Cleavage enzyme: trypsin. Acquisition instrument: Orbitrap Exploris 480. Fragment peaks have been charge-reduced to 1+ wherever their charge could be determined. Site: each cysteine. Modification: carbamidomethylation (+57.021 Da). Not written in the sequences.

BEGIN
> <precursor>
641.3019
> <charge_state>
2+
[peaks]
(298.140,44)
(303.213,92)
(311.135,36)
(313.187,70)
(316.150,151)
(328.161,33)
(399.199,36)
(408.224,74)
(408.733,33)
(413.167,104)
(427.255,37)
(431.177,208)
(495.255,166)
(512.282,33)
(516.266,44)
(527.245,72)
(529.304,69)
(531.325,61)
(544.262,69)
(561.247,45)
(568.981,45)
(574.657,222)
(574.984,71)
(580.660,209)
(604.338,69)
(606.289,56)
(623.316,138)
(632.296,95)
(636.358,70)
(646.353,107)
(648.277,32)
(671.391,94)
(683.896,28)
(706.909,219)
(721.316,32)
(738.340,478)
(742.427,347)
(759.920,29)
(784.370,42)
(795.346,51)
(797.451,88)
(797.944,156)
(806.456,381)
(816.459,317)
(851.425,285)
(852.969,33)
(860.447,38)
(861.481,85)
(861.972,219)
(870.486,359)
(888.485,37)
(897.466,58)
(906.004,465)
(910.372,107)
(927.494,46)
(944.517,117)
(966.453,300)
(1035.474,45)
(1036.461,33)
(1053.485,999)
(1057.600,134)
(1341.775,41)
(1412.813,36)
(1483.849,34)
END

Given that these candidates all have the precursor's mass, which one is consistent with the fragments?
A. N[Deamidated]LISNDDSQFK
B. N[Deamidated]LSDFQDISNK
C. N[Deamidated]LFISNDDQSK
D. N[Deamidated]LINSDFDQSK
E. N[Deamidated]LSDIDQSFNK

Choice E (N[Deamidated]LSDIDQSFNK).

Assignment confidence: 98%
Fragment annotation: 298.140: b(3)-H2O, 316.150: b(3), 408.224: y(3), 413.167: b(4)-H2O, 431.177: b(4), 495.255: y(4), 516.266: a(5), 527.245: y(9)++, 544.262: b(5), 606.289: y(5)-NH3, 623.316: y(5), 632.296: precursor-H2O++, 721.316: y(6)-NH3, 738.340: y(6), 851.425: y(7), 966.453: y(8), 1035.474: y(9)-H2O, 1036.461: y(9)-NH3, 1053.485: y(9)